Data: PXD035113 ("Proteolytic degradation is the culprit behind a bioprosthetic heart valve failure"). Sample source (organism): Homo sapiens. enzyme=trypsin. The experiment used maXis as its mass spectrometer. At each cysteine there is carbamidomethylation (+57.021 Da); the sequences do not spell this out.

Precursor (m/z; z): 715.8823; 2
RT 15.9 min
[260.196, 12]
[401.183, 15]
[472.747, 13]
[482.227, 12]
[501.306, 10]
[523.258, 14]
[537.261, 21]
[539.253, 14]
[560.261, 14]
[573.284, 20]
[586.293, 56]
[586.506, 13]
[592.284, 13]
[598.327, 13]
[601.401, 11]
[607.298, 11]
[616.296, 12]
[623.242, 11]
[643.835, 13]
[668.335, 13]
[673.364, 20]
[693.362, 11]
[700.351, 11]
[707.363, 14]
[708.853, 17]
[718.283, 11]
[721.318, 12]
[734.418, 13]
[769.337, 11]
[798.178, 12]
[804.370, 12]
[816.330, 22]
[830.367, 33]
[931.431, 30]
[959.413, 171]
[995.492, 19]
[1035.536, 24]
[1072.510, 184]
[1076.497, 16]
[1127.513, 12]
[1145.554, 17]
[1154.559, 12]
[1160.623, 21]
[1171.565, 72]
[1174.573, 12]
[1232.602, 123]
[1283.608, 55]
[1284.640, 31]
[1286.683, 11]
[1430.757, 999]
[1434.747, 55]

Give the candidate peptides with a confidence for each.
RNHMQYEIVIK (99%)

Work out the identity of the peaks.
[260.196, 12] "y2"
[401.183, 15] "n/a"
[472.747, 13] "n/a"
[482.227, 12] "n/a"
[501.306, 10] "n/a"
[523.258, 14] "n/a"
[537.261, 21] "n/a"
[539.253, 14] "b4"
[560.261, 14] "n/a"
[573.284, 20] "n/a"
[586.293, 56] "b9(2+)"
[586.506, 13] "n/a"
[592.284, 13] "n/a"
[598.327, 13] "n/a"
[601.401, 11] "y5"
[607.298, 11] "n/a"
[616.296, 12] "n/a"
[623.242, 11] "n/a"
[643.835, 13] "n/a"
[668.335, 13] "n/a"
[673.364, 20] "n/a"
[693.362, 11] "n/a"
[700.351, 11] "n/a"
[707.363, 14] "p-NH3(2+)"
[708.853, 17] "n/a"
[718.283, 11] "n/a"
[721.318, 12] "n/a"
[734.418, 13] "n/a"
[769.337, 11] "n/a"
[798.178, 12] "n/a"
[804.370, 12] "n/a"
[816.330, 22] "n/a"
[830.367, 33] "b6"
[931.431, 30] "n/a"
[959.413, 171] "b7"
[995.492, 19] "n/a"
[1035.536, 24] "n/a"
[1072.510, 184] "b8"
[1076.497, 16] "n/a"
[1127.513, 12] "n/a"
[1145.554, 17] "n/a"
[1154.559, 12] "b9-NH3"
[1160.623, 21] "y9"
[1171.565, 72] "b9"
[1174.573, 12] "n/a"
[1232.602, 123] "n/a"
[1283.608, 55] "n/a"
[1284.640, 31] "b10"
[1286.683, 11] "n/a"
[1430.757, 999] "p"
[1434.747, 55] "n/a"